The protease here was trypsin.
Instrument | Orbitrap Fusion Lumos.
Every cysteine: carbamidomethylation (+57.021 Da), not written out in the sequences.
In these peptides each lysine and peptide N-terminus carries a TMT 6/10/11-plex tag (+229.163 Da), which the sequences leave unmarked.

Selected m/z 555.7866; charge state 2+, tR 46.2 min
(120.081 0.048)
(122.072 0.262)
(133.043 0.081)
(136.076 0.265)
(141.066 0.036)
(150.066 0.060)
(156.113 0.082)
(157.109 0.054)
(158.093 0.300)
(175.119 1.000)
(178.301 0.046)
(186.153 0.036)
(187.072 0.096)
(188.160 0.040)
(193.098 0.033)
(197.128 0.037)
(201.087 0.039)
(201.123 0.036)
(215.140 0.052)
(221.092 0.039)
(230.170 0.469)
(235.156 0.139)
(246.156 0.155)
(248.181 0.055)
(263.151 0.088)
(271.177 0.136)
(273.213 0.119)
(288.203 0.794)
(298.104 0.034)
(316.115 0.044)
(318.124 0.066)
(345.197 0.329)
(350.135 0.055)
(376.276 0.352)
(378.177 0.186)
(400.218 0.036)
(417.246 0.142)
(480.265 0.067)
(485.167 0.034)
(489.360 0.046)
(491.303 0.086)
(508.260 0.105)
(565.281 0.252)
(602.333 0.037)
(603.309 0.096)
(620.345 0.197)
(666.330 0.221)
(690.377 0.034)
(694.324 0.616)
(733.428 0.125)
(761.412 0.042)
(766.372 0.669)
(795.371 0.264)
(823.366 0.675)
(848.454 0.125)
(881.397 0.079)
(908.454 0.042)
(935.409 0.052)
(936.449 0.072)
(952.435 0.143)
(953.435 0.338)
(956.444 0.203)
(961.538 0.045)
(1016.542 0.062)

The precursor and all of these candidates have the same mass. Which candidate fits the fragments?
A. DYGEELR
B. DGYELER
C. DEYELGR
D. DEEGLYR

Result: A, DYGEELR.

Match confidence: confident
Peak identities: [(175.119, "y1"), (288.203, "y2"), (823.366, "b5"), (766.372, "y6"), (694.324, "b4"), (230.170, "tag ion"), (345.197, "b1"), (158.093, "y1-NH3"), (136.076, "Y immonium"), (795.371, "a5"), (565.281, "b3"), (666.330, "a4"), (417.246, "y3"), (271.177, "y2-NH3"), (508.260, "b2"), (187.072, "int. GE"), (603.309, "y5"), (936.449, "b6"), (480.265, "a2"), (350.135, "int. YGE"), (157.109, "y1-H2O"), (316.115, "int. GEE"), (908.454, "a6"), (221.092, "int. YG"), (400.218, "y3-NH3"), (298.104, "int. GEE-H2O"), (193.098, "int. YG-CO")]